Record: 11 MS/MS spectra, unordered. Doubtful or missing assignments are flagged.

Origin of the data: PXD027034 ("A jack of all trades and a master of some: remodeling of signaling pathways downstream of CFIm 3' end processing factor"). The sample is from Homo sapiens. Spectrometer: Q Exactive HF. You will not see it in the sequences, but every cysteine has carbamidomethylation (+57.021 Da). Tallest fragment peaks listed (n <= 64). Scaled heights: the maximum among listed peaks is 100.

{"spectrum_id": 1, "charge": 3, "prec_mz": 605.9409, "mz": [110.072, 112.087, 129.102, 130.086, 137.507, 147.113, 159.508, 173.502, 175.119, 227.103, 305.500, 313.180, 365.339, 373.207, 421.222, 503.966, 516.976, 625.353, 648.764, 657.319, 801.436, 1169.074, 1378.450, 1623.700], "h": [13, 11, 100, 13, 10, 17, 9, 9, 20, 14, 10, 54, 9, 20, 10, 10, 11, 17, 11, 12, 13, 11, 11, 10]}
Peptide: not identified

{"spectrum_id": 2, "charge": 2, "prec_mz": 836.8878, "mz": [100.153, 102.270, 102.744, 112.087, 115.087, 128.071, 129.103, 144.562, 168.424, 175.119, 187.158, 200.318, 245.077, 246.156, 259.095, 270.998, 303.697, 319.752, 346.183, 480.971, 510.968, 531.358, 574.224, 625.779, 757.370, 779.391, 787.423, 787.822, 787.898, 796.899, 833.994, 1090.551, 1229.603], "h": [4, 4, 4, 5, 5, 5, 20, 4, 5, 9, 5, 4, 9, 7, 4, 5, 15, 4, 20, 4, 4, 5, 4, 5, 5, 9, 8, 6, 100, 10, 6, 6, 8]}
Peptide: unassigned

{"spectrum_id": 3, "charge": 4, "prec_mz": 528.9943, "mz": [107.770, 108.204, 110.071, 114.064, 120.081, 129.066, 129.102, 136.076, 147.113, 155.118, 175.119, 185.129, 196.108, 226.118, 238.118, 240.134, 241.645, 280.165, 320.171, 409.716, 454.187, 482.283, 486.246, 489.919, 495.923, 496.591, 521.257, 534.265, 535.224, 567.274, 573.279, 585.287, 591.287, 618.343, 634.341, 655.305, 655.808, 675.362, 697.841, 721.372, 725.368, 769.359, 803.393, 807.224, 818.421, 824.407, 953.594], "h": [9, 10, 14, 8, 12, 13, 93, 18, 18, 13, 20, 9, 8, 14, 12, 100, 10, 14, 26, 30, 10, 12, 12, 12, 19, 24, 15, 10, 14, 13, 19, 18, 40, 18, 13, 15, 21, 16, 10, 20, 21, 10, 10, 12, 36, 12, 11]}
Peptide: no reliable match

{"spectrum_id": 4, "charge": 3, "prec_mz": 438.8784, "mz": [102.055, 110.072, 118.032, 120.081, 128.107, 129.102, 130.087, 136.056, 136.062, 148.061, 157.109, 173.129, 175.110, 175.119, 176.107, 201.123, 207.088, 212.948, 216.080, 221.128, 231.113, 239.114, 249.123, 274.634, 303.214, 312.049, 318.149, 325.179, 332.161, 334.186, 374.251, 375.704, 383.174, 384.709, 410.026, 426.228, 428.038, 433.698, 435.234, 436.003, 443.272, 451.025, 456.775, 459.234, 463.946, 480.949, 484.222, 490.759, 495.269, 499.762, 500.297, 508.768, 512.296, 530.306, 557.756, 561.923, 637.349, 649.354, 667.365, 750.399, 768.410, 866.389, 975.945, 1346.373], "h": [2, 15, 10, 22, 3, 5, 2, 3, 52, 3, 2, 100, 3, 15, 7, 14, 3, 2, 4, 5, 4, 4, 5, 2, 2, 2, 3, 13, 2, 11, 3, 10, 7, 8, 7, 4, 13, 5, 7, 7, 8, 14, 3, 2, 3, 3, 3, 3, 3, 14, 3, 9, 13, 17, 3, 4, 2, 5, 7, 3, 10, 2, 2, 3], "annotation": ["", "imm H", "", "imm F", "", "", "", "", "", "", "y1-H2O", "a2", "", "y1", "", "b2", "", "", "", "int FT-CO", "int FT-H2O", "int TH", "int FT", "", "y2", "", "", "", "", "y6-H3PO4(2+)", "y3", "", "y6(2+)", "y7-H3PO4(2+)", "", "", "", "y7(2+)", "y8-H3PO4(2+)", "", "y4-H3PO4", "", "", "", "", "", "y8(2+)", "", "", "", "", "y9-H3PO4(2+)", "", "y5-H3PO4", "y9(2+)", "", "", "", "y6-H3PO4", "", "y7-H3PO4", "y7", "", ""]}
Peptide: SLFTTHSS[Phospho]AKR
Estimated probability: 85%
Lower-ranked matches: SLFTTHS[Phospho]SAKR [10%]
Mods: phosphorylation on S8 | Protein: Replication termination factor 2 (RTF2, Q9BY42) | Organism: Homo sapiens

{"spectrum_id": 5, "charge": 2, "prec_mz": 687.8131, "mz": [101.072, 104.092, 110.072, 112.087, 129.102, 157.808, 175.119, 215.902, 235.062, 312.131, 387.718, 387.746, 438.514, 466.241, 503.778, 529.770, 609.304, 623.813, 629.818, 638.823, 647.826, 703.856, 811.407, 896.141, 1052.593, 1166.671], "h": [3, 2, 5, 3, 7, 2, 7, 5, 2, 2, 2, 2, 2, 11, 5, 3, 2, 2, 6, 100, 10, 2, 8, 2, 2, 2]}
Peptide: unassigned

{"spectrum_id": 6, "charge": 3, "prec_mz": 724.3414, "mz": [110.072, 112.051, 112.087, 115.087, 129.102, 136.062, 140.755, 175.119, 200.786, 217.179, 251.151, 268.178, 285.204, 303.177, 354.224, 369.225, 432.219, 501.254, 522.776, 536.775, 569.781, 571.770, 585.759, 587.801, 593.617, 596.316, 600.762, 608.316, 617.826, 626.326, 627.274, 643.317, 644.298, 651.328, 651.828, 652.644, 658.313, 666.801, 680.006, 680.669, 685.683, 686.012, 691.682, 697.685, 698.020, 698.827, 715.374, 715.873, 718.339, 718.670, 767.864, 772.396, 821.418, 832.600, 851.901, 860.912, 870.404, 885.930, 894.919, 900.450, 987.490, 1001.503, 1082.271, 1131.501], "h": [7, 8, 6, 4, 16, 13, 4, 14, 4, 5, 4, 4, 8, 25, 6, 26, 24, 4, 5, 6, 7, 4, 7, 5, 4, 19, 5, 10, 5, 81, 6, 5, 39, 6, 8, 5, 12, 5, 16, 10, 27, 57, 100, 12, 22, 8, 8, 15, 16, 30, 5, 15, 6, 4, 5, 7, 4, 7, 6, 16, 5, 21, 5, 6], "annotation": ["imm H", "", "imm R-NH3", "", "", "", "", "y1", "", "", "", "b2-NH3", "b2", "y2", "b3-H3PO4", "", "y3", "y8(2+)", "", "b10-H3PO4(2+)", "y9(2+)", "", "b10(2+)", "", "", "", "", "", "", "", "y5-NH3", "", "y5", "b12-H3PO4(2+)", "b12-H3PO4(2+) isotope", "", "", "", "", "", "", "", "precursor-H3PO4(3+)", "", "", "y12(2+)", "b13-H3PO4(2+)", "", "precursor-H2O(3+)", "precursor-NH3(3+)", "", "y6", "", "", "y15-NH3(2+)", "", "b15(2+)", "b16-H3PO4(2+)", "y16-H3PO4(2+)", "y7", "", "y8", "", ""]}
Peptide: KRS[Phospho]VSHGSNHTQKPDEQR
Estimated probability: 60%
Lower-ranked matches: KRSVS[Phospho]HGSNHTQKPDEQR [35%]
Protein: Protein PRRC2C (PRRC2C, Q9Y520) | Organism: Homo sapiens

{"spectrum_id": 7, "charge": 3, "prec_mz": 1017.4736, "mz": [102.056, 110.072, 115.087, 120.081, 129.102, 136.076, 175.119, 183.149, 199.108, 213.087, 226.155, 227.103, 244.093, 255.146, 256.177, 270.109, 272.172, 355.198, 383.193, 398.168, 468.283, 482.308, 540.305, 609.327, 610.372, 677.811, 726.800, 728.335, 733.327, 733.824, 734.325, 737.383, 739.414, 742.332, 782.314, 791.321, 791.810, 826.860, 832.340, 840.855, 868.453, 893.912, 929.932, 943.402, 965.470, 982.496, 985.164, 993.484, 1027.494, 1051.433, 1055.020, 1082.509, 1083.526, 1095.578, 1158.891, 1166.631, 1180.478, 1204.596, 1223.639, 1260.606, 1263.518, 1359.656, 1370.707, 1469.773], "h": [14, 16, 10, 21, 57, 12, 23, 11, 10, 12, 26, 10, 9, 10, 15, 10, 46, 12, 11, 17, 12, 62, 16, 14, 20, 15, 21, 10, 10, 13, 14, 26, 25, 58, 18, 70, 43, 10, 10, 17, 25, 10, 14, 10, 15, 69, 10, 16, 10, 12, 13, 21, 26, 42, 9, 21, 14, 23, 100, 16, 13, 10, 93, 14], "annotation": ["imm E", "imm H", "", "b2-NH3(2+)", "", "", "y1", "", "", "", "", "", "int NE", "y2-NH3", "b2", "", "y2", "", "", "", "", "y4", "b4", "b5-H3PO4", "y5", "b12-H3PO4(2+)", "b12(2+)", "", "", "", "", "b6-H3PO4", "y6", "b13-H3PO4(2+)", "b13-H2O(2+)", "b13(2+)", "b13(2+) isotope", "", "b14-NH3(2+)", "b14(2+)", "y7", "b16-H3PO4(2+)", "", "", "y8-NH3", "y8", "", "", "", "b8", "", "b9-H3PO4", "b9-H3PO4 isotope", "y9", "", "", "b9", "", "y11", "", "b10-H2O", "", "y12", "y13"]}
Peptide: VRHFS[Phospho]QSEETGNEVFGALNEEQPLPR
Estimated probability: 85%
Lower-ranked matches: VRHFSQS[Phospho]EETGNEVFGALNEEQPLPR [15%]
Mods: phosphorylation on S5 | Protein: Ral GTPase-activating protein subunit alpha-1 (RALGAPA1, Q6GYQ0) | Organism: Homo sapiens

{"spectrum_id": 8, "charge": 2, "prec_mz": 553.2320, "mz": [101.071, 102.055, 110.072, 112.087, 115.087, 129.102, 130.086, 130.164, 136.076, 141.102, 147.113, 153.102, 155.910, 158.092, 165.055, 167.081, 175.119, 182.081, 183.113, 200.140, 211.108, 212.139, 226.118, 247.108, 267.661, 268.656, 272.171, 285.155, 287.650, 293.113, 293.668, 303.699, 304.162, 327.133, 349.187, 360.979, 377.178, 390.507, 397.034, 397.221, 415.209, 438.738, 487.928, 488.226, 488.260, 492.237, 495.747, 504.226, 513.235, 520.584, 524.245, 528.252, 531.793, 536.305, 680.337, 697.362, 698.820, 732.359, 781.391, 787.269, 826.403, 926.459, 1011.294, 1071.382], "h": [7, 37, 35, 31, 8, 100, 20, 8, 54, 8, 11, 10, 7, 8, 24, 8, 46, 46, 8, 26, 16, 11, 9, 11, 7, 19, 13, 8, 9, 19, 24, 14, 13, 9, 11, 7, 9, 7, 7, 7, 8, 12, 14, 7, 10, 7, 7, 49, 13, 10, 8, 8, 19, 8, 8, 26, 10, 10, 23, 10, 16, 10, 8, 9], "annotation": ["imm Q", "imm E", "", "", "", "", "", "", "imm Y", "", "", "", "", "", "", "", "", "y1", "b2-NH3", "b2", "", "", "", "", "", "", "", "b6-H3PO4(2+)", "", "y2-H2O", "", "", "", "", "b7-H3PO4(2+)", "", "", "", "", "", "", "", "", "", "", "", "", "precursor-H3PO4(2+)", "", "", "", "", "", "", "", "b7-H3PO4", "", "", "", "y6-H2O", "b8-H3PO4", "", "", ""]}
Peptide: KATQAS[Phospho]QEY
Estimated probability: 75%
Lower-ranked matches: KAT[Phospho]QASQEY [20%]
Protein: Histone H2AX (H2AX, P16104) | Organism: Homo sapiens

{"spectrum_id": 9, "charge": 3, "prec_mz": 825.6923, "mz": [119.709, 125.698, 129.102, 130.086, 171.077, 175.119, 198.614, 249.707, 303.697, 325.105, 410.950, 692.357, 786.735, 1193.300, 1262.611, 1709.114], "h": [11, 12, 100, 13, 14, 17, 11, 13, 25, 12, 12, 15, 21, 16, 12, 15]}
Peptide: unidentified

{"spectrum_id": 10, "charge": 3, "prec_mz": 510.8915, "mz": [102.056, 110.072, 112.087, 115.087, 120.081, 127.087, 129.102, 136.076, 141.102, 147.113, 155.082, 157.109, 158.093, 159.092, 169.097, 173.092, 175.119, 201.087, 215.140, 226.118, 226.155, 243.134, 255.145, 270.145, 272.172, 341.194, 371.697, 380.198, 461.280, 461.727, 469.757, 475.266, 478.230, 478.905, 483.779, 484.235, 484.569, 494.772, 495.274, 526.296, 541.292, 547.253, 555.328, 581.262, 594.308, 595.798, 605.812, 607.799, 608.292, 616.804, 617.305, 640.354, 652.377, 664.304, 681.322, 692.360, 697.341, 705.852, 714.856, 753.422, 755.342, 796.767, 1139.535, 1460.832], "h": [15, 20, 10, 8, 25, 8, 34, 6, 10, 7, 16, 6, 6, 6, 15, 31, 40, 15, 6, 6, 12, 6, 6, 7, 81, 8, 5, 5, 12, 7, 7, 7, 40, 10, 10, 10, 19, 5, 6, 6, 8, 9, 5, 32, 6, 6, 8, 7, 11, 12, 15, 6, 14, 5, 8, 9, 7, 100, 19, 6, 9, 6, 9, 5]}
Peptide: none found

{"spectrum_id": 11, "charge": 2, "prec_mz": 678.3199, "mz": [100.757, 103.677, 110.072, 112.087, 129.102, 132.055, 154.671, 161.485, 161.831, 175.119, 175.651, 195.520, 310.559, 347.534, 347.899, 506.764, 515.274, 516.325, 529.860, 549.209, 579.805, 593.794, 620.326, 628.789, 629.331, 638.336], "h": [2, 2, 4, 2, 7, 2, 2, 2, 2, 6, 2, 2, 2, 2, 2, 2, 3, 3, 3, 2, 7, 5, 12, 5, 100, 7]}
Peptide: unknown